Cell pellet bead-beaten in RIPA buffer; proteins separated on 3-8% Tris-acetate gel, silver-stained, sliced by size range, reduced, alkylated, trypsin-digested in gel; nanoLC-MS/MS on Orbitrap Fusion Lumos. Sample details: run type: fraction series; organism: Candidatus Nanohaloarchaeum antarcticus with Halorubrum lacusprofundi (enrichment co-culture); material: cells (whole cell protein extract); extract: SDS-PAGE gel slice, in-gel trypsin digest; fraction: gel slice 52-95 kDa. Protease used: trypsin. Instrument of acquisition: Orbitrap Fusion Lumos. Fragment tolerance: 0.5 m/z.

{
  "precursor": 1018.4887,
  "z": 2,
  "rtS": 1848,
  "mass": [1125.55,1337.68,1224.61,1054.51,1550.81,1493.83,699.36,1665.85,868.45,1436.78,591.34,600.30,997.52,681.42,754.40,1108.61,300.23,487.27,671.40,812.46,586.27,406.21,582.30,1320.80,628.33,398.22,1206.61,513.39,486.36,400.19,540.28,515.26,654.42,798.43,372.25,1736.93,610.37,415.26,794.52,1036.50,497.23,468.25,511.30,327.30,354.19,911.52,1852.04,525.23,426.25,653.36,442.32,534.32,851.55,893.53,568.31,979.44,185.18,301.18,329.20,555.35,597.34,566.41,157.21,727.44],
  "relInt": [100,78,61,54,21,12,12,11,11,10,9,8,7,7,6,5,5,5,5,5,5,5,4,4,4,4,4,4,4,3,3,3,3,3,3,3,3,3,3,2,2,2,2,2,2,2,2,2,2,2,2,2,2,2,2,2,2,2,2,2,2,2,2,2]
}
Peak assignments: {"y(4)+": 406.21, "y(5)+": 534.32, "y(6)+": 591.34, "y(7)+": 754.40, "y(8)+": 868.45, "y(9)+": 997.52, "y(10)+": 1054.51, "y(11)+": 1125.55, "y(12)+": 1224.61, "y(13)+": 1337.68, "y(14)+": 1436.78, "y(15)+": 1493.83, "y(16)+": 1550.81, "y(17)+": 1665.85, "y(18)+": 1736.93, "b(2)+": 185.18, "b(3)+": 300.23, "b(5)+": 486.36, "b(7)+": 600.30, "b(8)+": 699.36, "b(9)+": 812.46, "b(10)+": 911.52, "y(9)-H2O+": 979.44, "y(10)-H2O+": 1036.50, "y(11)-NH3+": 1108.61, "y(12)-H2O+": 1206.61, "y(13)-NH3+": 1320.80, "b(4)-NH3+": 354.19, "b(5)-H2O+": 468.25, "b(7)-H2O+": 582.30, "b(8)-H2O+": 681.42, "b(9)-H2O+": 794.52, "b(10)-H2O+": 893.53, "a(6)+": 515.26, "a(8)+": 671.40}
Suggested sequence: ALDADGGVLVAGENYGQGSSR
Posterior probability: 0.99
PTMs: none | Chemical formula: C84H134N26O33 | Intensity explained: 86% | Backbone bonds with an ion: 16 of 20 | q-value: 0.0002 | Precursor neutral mass: 2034.963 Da